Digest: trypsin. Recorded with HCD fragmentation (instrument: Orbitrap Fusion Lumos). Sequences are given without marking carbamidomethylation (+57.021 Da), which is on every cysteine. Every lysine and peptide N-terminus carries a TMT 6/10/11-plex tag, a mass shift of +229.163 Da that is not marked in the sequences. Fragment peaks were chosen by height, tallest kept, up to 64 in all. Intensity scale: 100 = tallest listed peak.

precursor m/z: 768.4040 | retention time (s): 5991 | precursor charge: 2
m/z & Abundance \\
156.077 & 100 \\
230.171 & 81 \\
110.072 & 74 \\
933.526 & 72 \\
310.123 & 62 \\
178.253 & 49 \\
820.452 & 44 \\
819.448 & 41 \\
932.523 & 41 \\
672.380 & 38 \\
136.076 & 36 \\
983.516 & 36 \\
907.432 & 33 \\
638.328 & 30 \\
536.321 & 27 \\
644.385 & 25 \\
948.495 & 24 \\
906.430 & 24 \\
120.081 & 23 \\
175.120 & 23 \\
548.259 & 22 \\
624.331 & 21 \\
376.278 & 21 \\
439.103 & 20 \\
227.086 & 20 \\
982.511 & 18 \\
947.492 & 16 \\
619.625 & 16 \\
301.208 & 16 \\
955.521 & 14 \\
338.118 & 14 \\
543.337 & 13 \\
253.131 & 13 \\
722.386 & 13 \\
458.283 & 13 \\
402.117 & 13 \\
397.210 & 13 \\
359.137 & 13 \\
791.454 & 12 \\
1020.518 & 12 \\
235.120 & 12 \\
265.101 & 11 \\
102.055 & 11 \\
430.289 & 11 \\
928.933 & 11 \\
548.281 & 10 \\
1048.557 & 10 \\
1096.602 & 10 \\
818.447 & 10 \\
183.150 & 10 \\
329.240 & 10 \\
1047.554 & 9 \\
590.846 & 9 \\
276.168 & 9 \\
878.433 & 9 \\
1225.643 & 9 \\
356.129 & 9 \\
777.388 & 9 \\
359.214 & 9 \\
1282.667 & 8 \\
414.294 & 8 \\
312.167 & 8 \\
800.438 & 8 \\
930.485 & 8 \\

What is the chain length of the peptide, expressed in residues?
Number of residues: 11.

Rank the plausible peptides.
1) ALEEFYIEGVH, very strong, 99%

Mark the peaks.
156.077: y1, 312.167: y3, 301.208: b1, 414.294: b2, 543.337: b3, 672.380: b4, 819.448: b5, 982.511: b6, 644.385: a4, 791.454: a5, 102.055: imm. E, 110.072: imm. H, 120.081: imm. F, 136.076: imm. Y, 230.171: intact tag

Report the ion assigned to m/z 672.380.
The ion observed at m/z 672.380 is b4. It represents the first 4 residues (ALEE), charge 1+.

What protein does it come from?
Biotin carboxylase (Dhaf_3507, B8FQ64), residues 406 to 416.